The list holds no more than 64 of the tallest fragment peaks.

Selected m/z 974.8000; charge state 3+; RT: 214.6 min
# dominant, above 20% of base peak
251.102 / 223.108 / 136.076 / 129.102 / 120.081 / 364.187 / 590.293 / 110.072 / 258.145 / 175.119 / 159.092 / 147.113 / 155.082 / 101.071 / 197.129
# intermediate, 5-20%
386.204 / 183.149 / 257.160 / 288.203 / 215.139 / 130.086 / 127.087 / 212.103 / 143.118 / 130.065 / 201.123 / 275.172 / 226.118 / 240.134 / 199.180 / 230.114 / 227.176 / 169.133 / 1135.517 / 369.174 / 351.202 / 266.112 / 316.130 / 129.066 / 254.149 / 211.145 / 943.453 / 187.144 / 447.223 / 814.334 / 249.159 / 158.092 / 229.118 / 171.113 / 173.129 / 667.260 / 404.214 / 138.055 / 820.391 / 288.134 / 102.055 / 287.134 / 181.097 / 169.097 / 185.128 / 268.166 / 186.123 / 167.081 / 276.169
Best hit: SYILTQGPLPNTC[Carbamidomethyl]GHFWEMVWEQK selected as M+1 (prob. 90%)
Modifications: carbamidomethylation on C13 | Monoisotopic mass: 2920.3677 Da | Intensity explained: 73% | Species: Homo sapiens
Peaks accounted for:
| m/z | ion |
|---|---|
| 101.071 | Imm-Q |
| 102.055 | Imm-E |
| 110.072 | Imm-H |
| 120.081 | Imm-F |
| 127.087 | int(GP-CO) |
| 129.102 | y1-H2O |
| 130.086 | y1-NH3 |
| 136.076 | Imm-Y |
| 147.113 | y1 |
| 155.082 | int(GP) |
| 159.092 | Imm-W |
| 183.149 | int(PL-CO) |
| 187.144 | int(LT-CO) |
| 197.129 | int(LT-H2O) |
| 199.180 | int(IL-CO) |
| 211.145 | int(PL) |
| 212.103 | int(PN) |
| 215.139 | int(LT) |
| 223.108 | a2 |
| 227.176 | int(IL) |
| 230.114 | int(TQ) |
| 251.102 | b2 |
| 257.160 | y2-H2O |
| 258.145 | y2-NH3 |
| 268.166 | int(GPL) |
| 275.172 | y2 |
| 287.134 | y4-NH3++ |
| 288.134 | int(WE-CO) |
| 316.130 | int(WE) |
| 364.187 | b3 |
| 386.204 | y3-H2O |
| 404.214 | y3 |
| 590.293 | y4 |
| 667.260 | int(PNTC[Carbamidomethyl]GH) |
| 1135.517 | y8 |

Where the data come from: Sample origin: Homo sapiens. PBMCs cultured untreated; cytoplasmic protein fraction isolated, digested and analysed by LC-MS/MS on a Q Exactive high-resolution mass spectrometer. Sample conditions: material: peripheral blood mononuclear cells; treatment: untreated control; extract: cytoplasmic proteins; method: LC-MS/MS, Q Exactive. Cleavage enzyme: trypsin. Peptides were fragmented with HCD.